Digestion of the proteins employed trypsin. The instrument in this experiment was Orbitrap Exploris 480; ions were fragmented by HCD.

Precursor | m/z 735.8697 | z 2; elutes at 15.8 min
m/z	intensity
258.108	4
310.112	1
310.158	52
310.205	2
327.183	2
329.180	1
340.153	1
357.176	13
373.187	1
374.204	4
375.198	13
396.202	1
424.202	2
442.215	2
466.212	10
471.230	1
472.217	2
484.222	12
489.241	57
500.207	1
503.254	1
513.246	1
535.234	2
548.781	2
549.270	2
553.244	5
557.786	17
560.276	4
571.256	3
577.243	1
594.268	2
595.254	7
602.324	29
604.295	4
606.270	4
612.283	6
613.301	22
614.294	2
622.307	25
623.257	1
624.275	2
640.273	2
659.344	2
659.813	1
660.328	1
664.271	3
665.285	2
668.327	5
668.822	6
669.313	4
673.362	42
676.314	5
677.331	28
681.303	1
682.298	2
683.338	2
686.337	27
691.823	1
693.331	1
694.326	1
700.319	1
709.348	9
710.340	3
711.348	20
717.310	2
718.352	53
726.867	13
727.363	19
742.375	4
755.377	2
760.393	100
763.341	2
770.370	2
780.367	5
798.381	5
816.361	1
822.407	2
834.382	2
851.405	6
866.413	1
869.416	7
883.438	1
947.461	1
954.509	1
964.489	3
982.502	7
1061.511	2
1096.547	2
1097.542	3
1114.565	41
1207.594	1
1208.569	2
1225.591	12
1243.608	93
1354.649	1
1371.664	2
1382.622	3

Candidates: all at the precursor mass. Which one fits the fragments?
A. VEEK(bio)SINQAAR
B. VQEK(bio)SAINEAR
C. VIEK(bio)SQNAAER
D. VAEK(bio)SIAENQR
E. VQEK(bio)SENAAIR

B: VQEK(bio)SAINEAR.

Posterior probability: 0.90
Peak labels: 375.20 y3+, 489.24 y4+, 602.32 y5+, 673.36 y6+, 760.39 y7+, 1114.57 y8+, 557.79 y8++, 1243.61 y9+, 622.31 y9++, 1371.66 y10+, 686.34 y10++, 357.18 b3+, 711.35 b4+, 798.38 b5+, 869.42 b6+, 982.50 b7+, 1096.55 b8+, 1225.59 b9+, 613.30 b9++, 471.23 y4-H2O+, 472.22 y4-NH3+, 1097.54 y8-NH3+, 549.27 y8-NH3++, 1354.65 y10-NH3+, 677.33 y10-H2O++, 340.15 b3-NH3+, 693.33 b4-H2O+, 694.33 b4-NH3+, 780.37 b5-H2O+, 851.41 b6-H2O+, 964.49 b7-H2O+, 1208.57 b9-NH3+, 604.30 b9-H2O++, 329.18 a3+, 954.51 a7+, 726.87 p-H2O++, 727.36 p-NH3++, 258.11 internal QE, 466.21 internal EK(bio)-H2O, 484.22 internal EK(bio), 513.25 internal K(bio)SA, 553.24 internal EK(bio)S-H2O, 571.26 internal EK(bio)S, 594.27 internal QEK(bio)-H2O, 612.28 internal QEK(bio)